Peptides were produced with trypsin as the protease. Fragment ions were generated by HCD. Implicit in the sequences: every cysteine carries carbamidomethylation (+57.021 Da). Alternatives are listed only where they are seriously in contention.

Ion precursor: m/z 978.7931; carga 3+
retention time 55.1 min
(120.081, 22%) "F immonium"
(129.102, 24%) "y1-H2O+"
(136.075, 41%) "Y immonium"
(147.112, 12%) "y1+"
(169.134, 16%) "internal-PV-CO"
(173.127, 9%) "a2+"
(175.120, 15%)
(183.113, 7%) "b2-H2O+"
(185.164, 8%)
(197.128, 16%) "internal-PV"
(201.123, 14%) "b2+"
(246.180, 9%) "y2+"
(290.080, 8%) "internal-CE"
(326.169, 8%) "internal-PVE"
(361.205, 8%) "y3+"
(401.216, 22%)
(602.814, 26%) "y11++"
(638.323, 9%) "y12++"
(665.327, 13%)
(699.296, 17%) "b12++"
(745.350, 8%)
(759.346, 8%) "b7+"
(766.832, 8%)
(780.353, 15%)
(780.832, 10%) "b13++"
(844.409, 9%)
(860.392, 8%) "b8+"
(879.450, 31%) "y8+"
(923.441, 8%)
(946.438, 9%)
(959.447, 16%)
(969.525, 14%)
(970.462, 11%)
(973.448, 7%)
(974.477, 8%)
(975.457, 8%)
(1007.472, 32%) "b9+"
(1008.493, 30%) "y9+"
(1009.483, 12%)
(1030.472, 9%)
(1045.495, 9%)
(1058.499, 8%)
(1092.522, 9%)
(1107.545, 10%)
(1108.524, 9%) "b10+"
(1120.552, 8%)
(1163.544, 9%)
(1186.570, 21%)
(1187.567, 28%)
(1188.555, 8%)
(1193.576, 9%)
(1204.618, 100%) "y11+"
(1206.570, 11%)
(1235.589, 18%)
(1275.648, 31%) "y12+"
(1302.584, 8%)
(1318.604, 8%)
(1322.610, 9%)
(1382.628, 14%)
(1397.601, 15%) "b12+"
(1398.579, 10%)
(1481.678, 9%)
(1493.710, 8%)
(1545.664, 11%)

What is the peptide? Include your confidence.
VTEDGKETFTCEYVAPVEGAYQVDVK
Est. probability: 99%
Probable co-eluting peptide: LGIEYM[+15.9949]DINLDTYPER, charge 2, m/z 979.46; its peaks: y1+ (175.12), y5+ (665.33), y6+ (780.35), y9+ (1120.55), y10+ (1235.59), y11+ (1382.63)